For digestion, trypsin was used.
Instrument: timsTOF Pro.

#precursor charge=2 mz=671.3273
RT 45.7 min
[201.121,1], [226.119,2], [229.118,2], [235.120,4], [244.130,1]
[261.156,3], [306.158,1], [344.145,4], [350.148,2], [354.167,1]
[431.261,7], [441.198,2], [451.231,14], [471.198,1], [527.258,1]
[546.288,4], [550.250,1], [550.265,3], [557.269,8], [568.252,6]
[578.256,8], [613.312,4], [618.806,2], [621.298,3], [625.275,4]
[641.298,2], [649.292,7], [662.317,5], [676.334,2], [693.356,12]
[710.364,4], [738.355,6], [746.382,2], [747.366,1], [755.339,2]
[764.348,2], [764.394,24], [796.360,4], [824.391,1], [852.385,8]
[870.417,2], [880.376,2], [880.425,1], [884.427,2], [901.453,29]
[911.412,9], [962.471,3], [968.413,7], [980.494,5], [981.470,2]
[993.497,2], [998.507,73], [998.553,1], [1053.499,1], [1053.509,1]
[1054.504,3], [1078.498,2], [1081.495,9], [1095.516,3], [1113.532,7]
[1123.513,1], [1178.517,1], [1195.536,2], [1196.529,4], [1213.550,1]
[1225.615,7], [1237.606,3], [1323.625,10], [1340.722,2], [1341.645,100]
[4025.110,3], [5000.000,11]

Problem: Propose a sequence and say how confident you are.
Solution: DIDPHAFDGLNK
P(correct): 99%

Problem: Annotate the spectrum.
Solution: y2 = 261.156 | y4 = 431.261 | y5 = 546.288 | y6 = 693.356 | y7 = 764.394 | y8 = 901.453 | y8++ = 451.231 | y9 = 998.507 | y10 = 1113.532 | y10++ = 557.269 | b2 = 229.118 | b3 = 344.145 | b4 = 441.198 | b5 = 578.256 | b6 = 649.292 | b7 = 796.360 | b9 = 968.413 | b10 = 1081.495 | b11 = 1195.536 | y2-NH3 = 244.130 | y6-NH3 = 676.334 | y7-H2O = 746.382 | y7-NH3 = 747.366 | y8-NH3 = 884.427 | y9-H2O = 980.494 | y9-NH3 = 981.470 | y10-H2O = 1095.516 | b11-NH3 = 1178.517 | a2 = 201.121 | a5 = 550.265 | a6 = 621.298 | a10 = 1053.499 | p-H2O++ = 662.317 | p = 1341.645 | internal PH = 235.120 | internal PHA = 306.158 | internal DPH = 350.148 | internal HAFD = 471.198 | internal PHAFD = 568.252 | internal PHAFDG = 625.275

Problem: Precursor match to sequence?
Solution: By calculation the m/z is 671.3253, which means an error of +3.0 ppm.

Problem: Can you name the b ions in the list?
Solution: b2, b3, b4, b5, b6, b7, b9, b10 and b11.

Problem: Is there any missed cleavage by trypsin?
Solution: No missed cleavages.